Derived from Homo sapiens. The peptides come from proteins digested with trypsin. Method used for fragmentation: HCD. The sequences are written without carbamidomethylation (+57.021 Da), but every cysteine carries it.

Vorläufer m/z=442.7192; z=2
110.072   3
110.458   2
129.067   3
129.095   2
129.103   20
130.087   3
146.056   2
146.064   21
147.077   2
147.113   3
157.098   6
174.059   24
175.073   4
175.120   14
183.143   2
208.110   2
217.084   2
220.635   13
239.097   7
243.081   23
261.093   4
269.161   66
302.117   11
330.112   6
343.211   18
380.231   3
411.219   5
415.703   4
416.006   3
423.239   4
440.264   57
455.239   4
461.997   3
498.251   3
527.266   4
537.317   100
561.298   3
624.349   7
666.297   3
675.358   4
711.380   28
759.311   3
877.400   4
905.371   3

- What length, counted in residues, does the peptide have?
  Peptide length = 8 residues.

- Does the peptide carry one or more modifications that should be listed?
  Yes. Reportable: acetylation on the N-terminus.

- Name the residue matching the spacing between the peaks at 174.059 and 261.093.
  A difference of 87.034 is observed; it matches serine (S), residue mass 87.032.

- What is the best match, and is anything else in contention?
  (ac)-MSSPPPAR
Est. probability: 0.99
Other possibilities: none close

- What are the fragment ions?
  y1 at 175.120; y3 at 343.211; y4 at 440.264; y4++ at 220.635; y5 at 537.317; y5++ at 269.161; y6 at 624.349; y7 at 711.380; b1 at 174.059; b2 at 261.093; y4-NH3 at 423.239; b2-H2O at 243.081; b3-H2O at 330.112; a1 at 146.064; internal SS-CO at 147.077; internal SS at 175.073

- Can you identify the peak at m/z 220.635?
  The signal at m/z 220.635 corresponds to y4++, namely the last 4 residues (PPAR), charge 2+.